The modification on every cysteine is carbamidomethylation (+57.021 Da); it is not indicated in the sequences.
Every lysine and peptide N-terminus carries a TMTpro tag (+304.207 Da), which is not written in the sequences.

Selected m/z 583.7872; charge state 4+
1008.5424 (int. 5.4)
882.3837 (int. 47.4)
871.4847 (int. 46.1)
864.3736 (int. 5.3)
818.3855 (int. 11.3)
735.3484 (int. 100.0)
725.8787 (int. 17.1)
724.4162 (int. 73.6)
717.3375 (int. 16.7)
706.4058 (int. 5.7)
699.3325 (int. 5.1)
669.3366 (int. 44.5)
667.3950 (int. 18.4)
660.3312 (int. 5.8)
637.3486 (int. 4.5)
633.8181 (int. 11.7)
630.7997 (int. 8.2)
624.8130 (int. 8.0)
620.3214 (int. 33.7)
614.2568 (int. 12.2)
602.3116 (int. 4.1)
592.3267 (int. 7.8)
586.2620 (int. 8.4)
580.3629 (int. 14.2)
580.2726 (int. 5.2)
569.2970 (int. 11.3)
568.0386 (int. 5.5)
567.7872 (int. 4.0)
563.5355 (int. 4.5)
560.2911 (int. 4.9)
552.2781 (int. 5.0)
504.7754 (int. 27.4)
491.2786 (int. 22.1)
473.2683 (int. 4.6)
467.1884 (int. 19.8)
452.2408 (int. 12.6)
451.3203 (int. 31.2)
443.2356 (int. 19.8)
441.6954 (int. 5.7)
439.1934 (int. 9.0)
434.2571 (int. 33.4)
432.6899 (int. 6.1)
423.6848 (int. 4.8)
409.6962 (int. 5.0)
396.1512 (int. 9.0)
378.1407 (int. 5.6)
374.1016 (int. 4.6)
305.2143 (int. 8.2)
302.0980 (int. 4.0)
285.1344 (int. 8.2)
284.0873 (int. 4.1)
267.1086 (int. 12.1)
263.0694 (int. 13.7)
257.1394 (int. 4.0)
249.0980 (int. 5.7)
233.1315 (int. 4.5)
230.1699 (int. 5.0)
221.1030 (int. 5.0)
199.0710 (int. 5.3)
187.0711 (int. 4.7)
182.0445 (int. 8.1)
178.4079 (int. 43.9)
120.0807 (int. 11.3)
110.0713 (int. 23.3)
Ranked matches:
#1 EGEDM(+15.99)IAEEHFGSEK (very strong, 99%)
Chemical formula: C87[13C]14H156N20[15N]4O36S
Explained intensity: 80%
Backbone bonds with an ion: 14 of 14
From protein: Spectrin beta chain, non-erythrocytic 1 (SPTBN1, Q01082)
Order not fixed by the main ion series: none
Marked peaks:
451.3203  y1 +K
580.3629  y2 +E
667.3950  y3 +S
724.4162  y4 +G
871.4847  y5 +F
1008.5424  y6 +H
504.7754  y6(2+)
569.2970  y7(2+) +E
633.8181  y8(2+) +E
669.3366  y9(2+) +A
725.8787  y10(2+) +I
434.2571  b1 +E
491.2786  b2 +G
620.3214  b3 +E
735.3484  b4 +D
882.3837  b5 +M(+15.99)
706.4058  y4-H2O
560.2911  y7-H2O(2+)
624.8130  y8-H2O(2+)
660.3312  y9-H2O(2+)
473.2683  b2-H2O
602.3116  b3-H2O
717.3375  b4-H2O
818.3855  b5-CH4SO
864.3736  b5-H2O
592.3267  a3
567.7872  precursor-CH4SO(4+)
187.0711  int. GE
249.0980  int. EH-H2O
257.1394  int. HF-CO
263.0694  int. DM(+15.99)
267.1086  int. EH
284.0873  int. GED-H2O
285.1344  int. HF
302.0980  int. GED
378.1407  int. EEH-H2O
396.1512  int. EEH
467.1884  int. AEEH
110.0713  imm(H)
120.0807  imm(F)
305.2143  tag ion
568.0386  precursor-CH4SO(4+) iso1

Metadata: Source organism: Homo sapiens. The sample: strain: HCT116; material: cell lysate; extract: soluble fraction after 48-58 °C heat gradient; multiplexed treatments: water control, O-acetyl-ADP-ribose, ADP-ribose, nicotinamide, NAD, AMP (1 mM each). The peptides come from proteins digested with trypsin. Instrument: Orbitrap Fusion Lumos, HCD.